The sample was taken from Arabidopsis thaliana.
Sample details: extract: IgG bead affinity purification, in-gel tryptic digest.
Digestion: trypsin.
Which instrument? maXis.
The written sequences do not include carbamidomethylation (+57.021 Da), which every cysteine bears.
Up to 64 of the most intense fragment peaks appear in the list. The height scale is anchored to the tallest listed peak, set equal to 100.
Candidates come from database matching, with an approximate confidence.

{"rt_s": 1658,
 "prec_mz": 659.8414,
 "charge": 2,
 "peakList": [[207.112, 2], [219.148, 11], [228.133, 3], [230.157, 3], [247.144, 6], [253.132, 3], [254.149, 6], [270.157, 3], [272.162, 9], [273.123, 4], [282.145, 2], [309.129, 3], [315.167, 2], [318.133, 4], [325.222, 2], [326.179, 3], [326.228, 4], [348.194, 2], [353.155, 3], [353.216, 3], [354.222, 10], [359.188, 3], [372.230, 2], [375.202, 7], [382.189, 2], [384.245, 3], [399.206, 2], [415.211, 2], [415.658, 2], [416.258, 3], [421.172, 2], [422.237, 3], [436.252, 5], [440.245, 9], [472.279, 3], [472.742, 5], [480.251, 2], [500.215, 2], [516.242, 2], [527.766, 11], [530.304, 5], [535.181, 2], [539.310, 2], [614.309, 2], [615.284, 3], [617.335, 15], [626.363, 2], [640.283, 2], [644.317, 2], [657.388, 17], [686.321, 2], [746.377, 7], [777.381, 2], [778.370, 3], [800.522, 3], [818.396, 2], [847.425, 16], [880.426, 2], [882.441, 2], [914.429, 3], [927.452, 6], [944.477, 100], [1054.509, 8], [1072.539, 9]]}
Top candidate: FVQPTESNLQR
Confidence: 99%
Modifications: none; Elemental formula: C57H91N17O19; Theoretical neutral mass: 1317.6677 Da; Matched intensity: 55%; Bond coverage: 7 of 10; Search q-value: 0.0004; Precursor neutral mass: 1317.668 Da; Residues the ladder does not order: F1-V2, L9-R11
Explained peaks:
  219.15 a2
  228.13 internal VQ
  247.14 b2
  315.17 internal SNL
  375.20 b3
  415.21 y7-H2O^2
  416.26 y3
  472.74 y8^2
  527.77 y9-H2O^2
  530.30 y4
  617.34 y5
  746.38 y6
  847.43 y7
  927.45 y8-NH3
  944.48 y8
  1072.54 y9